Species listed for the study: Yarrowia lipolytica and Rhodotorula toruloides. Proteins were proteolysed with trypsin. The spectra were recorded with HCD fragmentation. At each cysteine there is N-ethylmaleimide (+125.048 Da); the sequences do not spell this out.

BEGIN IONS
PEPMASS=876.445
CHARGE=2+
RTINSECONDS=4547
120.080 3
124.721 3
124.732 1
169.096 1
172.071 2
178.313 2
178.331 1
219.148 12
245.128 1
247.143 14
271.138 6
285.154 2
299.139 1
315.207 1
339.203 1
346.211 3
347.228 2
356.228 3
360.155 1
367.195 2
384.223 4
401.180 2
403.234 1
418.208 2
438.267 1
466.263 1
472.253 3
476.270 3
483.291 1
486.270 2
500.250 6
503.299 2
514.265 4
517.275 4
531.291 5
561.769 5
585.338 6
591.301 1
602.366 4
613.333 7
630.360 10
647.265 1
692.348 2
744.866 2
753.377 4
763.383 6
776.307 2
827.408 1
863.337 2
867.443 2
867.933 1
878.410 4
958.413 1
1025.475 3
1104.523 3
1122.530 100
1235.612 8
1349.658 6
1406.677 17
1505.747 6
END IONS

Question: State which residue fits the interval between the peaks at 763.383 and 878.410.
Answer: The difference is 115.027, which corresponds to aspartate (D), residue mass 115.027.

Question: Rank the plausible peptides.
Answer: VFVGNLPFDATDESIK
Conf.: secure

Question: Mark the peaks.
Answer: 1122.530 y10, 1406.677 y13, 247.143 b2, 219.148 a2, 630.360 b6, 1235.612 y11, 613.333 b6-NH3, 271.138 internal VGN, 763.383 y7, 500.250 b5-NH3, 1505.747 y14, 1349.658 y12, 561.769 y10 2+, 602.366 a6, 878.410 y8, 753.377 y14 2+, 384.223 internal VGNL, 517.275 b5, 1025.475 y9, 120.080 immonium F, 1104.523 y10-H2O, 476.270 y4, 472.253 internal NLPF, 346.211 b3, 285.154 internal GNL, 692.348 y6, 867.443 parent-H2O 2+, 172.071 internal GN, 347.228 y3, 744.866 y14-NH3 2+, 418.208 internal FVGN, 647.265 internal PFDATD, 591.301 y5, 403.234 b4, 360.155 internal PFD, 867.933 parent-NH3 2+, 245.128 internal PF